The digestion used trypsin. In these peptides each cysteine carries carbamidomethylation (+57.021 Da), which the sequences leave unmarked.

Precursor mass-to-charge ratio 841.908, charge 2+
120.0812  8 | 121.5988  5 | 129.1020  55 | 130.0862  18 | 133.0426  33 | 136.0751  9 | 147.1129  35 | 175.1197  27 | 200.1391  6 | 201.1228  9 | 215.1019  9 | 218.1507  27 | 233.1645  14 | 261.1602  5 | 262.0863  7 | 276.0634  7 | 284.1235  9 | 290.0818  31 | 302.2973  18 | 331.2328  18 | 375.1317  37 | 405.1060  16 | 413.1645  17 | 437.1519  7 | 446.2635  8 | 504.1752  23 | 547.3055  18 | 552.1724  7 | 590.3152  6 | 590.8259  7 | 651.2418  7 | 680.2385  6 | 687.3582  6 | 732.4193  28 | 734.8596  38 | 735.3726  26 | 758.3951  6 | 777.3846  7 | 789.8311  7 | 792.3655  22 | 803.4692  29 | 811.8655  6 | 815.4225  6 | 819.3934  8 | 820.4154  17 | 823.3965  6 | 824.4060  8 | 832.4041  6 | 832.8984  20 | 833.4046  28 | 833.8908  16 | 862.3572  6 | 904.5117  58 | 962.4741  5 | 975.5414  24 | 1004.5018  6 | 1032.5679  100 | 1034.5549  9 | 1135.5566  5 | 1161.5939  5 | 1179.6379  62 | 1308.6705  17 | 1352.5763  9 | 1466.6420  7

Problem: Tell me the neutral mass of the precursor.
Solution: Result 1681.801 Da; calc: (m/z − 1.00728) × 2.

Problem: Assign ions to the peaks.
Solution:
y1 147.1129
y2 218.1507
y3 331.2328
y4 446.2635
y5 547.3055
y7 732.4193
y8 803.4692
y9 904.5117
y10 975.5414
y11 1032.5679
y12 1179.6379
y12++ 590.3152
y13 1308.6705
y14++ 734.8596
y15++ 792.3655
b2 215.1019
b3 375.1317
b4 504.1752
b5 651.2418
b13 1352.5763
y1-H2O 129.1020
y1-NH3 130.0862
y2-H2O 200.1391
y2-NH3 201.1228
precursor-H2O++ 832.8984
precursor-NH3++ 833.4046
int(CE-CO) 262.0863
int(DC) 276.0634
int(CE) 290.0818
int(DCE) 405.1060
int(DCEF) 552.1724
immonium F 120.0812
immonium C(cam) 133.0426

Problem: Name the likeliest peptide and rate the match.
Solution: VDCEFGATAGKTDLAK
Probability correct: 99%
Not ruled out: none